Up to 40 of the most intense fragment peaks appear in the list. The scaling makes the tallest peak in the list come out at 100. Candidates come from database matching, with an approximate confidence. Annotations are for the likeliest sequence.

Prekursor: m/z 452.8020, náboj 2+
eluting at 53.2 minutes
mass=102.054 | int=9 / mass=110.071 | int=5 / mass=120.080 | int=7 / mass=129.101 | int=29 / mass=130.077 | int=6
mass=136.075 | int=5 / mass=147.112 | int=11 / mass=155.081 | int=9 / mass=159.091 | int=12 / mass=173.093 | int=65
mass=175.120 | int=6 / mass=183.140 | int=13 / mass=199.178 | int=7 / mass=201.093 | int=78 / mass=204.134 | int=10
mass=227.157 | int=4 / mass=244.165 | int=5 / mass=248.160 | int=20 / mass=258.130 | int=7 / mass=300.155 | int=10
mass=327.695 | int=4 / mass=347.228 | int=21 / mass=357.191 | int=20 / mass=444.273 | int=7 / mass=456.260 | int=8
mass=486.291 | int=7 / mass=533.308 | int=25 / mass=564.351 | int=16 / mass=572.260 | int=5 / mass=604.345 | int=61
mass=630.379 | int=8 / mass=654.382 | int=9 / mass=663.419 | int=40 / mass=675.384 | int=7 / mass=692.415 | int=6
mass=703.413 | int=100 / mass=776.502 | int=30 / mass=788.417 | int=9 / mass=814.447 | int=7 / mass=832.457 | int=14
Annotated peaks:
  175.12 y1 +R
  564.35 y4 +IIY
  663.42 y5 +V
  776.50 y6 +L
  136.08 Imm-Y
Candidate: KLVIIYR [0.85]
Chemical formula: C44H77N11O9
Intensity explained: 13%
Cleavages seen: 4 of 6
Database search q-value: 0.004
Measured neutral mass: 903.589 Da

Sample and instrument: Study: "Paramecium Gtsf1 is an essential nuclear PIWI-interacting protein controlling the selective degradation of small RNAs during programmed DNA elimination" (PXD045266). The specimen is from Paramecium triaurelia. Sample details: strain: 51; material: whole cells; time: about 1.5 h before onset of autogamy; extract: anti-FLAG immunoprecipitation. For digestion, trypsin was used. The instrument in this experiment was LTQ Orbitrap Elite.